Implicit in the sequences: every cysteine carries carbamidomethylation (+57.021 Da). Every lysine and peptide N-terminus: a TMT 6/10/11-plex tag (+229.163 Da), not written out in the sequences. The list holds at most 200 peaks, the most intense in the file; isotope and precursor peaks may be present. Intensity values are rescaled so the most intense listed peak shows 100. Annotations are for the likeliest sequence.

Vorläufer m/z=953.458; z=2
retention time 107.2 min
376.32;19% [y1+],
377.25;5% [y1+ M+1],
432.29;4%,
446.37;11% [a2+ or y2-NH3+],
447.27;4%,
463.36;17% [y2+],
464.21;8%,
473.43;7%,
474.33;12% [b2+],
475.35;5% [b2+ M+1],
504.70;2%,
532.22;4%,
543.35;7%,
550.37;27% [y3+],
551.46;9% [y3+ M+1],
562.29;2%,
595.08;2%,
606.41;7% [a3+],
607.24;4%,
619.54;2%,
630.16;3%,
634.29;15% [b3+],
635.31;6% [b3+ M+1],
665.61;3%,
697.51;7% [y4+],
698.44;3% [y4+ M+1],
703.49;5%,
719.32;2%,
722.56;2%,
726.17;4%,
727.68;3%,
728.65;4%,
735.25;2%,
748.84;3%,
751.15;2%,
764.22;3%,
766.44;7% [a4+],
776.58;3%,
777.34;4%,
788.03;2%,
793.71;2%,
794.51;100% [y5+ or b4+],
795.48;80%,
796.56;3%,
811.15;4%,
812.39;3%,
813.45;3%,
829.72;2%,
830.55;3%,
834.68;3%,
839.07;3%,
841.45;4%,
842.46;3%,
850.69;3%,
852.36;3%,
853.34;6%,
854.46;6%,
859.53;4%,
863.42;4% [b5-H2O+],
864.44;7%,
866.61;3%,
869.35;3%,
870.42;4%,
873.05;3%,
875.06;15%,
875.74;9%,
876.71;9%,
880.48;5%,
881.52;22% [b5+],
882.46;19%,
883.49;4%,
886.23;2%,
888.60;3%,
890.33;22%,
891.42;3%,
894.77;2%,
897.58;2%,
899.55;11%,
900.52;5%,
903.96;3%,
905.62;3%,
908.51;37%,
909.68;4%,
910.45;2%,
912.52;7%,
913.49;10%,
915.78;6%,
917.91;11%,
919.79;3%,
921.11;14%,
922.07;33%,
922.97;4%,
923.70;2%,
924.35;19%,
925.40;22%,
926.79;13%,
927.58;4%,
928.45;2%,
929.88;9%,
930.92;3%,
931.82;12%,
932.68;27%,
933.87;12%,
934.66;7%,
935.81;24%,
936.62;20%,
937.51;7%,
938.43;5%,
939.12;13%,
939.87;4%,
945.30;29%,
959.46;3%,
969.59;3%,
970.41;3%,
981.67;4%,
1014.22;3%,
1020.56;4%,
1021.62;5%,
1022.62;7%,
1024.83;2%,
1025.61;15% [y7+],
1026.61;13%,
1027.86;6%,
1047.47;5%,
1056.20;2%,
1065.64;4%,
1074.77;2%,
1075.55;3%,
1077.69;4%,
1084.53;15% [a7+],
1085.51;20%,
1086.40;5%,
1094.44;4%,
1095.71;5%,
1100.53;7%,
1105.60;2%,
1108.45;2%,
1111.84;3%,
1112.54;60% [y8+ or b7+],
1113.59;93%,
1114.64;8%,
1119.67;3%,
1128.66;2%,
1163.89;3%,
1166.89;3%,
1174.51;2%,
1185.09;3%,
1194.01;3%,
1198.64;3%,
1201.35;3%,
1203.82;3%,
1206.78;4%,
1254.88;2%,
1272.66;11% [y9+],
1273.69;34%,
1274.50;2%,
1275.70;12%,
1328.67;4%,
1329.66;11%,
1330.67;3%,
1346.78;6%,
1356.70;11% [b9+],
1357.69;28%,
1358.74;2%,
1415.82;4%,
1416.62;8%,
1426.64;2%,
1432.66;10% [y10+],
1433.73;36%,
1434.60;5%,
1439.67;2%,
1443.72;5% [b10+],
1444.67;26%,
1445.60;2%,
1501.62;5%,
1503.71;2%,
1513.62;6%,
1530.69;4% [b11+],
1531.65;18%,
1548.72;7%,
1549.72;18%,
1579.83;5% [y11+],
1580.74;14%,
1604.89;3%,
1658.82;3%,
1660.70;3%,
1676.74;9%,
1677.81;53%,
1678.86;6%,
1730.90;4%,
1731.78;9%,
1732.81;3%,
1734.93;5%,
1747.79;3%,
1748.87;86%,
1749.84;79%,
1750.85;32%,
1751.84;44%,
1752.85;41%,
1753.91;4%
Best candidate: PFCCSACPFSSK
Estimated confidence: high
Alternatives: none
Elemental formula: C77[13C]8H130N18[15N]2O23S3; Calculated mass: 1904.8989 Da; Matched intensity: 20%; Backbone bonds with an ion: 8 of 11; Source protein: Activity-dependent neuroprotector homeobox protein (ADNP, Q9H2P0); Protein's organism: Homo sapiens; Order not fixed by the main ion series: C4-S5, A6-P8

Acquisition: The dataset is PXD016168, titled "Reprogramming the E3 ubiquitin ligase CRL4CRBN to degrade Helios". The biological source of the sample is Homo sapiens. Sample conditions: run type: fraction series; strain: Jurkat; material: cells; health: T-cell acute lymphoblastic leukemia cell line; time: 4 hours; tmt channels: vehicle (DMSO) x3, ALV1 1 µM, ALV2 1 µM; fraction: 15. The digest was prepared with trypsin. Instrument: Orbitrap Fusion Lumos (fragmentation by CID). Fragment tolerance: 0.5 m/z.